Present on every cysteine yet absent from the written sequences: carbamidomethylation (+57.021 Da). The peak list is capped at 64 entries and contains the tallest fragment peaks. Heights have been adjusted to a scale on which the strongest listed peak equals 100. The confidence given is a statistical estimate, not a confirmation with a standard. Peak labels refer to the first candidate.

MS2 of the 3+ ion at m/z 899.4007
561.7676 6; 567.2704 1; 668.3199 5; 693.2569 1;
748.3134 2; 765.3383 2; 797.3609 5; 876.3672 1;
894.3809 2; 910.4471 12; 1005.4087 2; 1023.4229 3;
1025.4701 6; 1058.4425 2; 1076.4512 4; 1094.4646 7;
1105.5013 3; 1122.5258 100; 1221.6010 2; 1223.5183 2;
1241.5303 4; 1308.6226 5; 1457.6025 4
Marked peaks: y4 567.2704, y5 668.3199, y6 797.3609, y7 910.4471, y8 1025.4701, y9 1122.5258, y9^2+ 561.7676, y10 1221.6010, y11 1308.6226, b7 765.3383, b8 894.3809, b9 1023.4229, b10 1094.4646, b11 1241.5303, y9-17 1105.5013, b7-17 748.3134, b8-18 876.3672, b9-18 1005.4087, b10-18 1076.4512, b11-18 1223.5183, b13-18 1457.6025
Assignment: FDSSTNLEEAFM[Oxidation]SVPDLETMNFR, 99%
Modifications: oxidation on M12
Mass error: +0.8 ppm
Matched intensity: 98%
Bonds covered: 13 of 22
Measured neutral mass: 2695.180 Da

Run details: The sample is from Arabidopsis thaliana. Sample conditions: strain: Col-0; time: 2.5 weeks growth; medium: soil, 16 hour photoperiod. The peptides come from proteins digested with trypsin. Instrument: Q Exactive.